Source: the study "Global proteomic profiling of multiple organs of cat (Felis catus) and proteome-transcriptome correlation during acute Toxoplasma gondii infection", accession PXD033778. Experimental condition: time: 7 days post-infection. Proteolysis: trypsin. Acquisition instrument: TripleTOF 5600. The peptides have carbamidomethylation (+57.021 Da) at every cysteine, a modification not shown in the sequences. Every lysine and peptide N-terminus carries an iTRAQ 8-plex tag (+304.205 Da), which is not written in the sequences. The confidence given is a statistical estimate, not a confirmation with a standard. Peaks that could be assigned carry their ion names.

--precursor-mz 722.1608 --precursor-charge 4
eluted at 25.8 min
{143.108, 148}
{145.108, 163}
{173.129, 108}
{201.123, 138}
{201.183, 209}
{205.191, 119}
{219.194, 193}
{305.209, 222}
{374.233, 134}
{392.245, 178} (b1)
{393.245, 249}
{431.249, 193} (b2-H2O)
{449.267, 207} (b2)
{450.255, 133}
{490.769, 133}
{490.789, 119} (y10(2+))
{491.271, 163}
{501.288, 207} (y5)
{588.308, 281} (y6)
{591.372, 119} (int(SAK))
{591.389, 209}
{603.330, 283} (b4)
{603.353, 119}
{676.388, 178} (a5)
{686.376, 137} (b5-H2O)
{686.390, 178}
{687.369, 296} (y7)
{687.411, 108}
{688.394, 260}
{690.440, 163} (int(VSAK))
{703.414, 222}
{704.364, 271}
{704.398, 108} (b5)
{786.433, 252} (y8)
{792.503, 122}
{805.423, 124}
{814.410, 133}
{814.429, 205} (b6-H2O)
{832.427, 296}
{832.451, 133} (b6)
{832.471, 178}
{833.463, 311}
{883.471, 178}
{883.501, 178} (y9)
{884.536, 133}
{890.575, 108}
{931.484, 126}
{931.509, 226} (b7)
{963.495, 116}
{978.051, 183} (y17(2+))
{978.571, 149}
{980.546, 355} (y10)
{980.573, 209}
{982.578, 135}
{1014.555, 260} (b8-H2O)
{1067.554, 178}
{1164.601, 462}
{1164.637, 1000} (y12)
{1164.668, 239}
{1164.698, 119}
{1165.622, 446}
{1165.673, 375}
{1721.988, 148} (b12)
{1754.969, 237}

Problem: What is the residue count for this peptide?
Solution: The peptide has 24 residues.

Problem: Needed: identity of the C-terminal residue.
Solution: R, arginine.

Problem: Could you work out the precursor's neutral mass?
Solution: 2884.614 Da = 4 × (m/z − 1.00728).

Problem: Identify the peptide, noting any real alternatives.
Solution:
#1 SGPGTQVTVSAKPSPPVVSGPTAR [99%]

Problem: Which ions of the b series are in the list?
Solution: b1, b2, b4, b5, b6, b7 and b12.

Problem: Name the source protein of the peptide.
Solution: Ig-like domain-containing protein (SIRPA, A0ABI8ALJ4), residues 136 to 159.

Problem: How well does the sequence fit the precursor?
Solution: The computed m/z is 722.1631; the error is therefore -3.1 ppm.

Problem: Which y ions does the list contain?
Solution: y5, y6, y7, y8, y9, y10, y12 and y17.